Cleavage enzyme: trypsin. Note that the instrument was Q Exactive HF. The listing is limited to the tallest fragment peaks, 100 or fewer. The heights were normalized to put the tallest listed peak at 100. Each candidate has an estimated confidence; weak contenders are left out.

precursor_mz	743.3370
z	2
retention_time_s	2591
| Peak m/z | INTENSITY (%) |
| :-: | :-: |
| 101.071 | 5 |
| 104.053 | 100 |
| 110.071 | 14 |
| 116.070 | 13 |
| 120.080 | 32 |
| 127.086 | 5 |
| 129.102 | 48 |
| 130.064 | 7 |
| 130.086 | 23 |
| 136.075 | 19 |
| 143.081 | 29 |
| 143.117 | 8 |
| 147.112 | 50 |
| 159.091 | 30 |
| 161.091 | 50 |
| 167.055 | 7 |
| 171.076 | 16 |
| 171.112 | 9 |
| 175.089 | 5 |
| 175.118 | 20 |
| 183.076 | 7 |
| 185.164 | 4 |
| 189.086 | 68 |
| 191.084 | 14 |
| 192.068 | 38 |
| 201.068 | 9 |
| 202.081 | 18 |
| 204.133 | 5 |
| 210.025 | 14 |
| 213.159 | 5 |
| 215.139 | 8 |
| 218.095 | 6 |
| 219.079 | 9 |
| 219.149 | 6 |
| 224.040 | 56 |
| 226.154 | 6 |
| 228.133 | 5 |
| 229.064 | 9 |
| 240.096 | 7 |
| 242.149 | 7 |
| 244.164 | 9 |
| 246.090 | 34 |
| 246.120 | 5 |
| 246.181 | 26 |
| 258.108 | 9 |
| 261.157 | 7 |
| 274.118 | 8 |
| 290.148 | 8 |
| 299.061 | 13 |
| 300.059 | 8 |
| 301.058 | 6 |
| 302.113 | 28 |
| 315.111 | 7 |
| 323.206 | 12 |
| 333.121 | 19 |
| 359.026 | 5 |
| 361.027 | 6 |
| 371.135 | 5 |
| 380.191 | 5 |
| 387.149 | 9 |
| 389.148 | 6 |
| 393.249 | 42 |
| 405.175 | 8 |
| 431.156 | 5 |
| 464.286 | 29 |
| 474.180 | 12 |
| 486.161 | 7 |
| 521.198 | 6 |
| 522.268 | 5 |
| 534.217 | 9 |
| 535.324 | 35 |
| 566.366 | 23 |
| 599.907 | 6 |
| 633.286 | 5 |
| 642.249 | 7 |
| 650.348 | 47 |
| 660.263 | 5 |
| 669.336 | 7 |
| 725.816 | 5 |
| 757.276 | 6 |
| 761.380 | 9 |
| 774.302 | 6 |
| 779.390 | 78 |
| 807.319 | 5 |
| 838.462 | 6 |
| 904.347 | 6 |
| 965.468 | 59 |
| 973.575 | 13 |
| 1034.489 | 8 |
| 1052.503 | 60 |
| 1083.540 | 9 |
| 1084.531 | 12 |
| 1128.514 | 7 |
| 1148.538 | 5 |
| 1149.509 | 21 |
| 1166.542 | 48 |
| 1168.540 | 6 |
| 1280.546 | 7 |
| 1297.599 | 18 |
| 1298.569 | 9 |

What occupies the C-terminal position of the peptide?
Lysine, K.

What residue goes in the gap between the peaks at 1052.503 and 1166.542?
For a gap of 114.039, the match is asparagine (N), with residue mass 114.043.

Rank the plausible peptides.
TSMNSWEDAAFVK
Match probability: 0.99
Could also be: -

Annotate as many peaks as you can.
  147.112 y1
  246.181 y2
  393.249 y3
  464.286 y4
  535.324 y5
  650.348 y6
  779.390 y7
  965.468 y8
  1052.503 y9
  1166.542 y10
  189.086 b2
  521.198 b5
  129.102 y1-H2O
  130.086 y1-NH3
  761.380 y7-H2O
  1034.489 y9-H2O
  1148.538 y10-H2O
  1149.509 y10-NH3
  1280.546 y11-NH3
  171.076 b2-H2O
  302.113 b3-H2O
  161.091 a2
  143.081 int AA
  191.084 int SM-CO
  201.068 int SM-H2O
  202.081 int NS
  218.095 int MN-CO
  219.079 int SM
  246.090 int MN
  258.108 int DAA
  274.118 int SW
  290.148 int AAF
  315.111 int SMN-H2O
  333.121 int SMN
  387.149 int EDAA
  405.175 int DAAF
  431.156 int WED
  104.053 M immonium
  120.080 F immonium
  159.091 W immonium

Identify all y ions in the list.
y1, y2, y3, y4, y5, y6, y7, y8, y9 and y10.

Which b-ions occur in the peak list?
b2 and b5.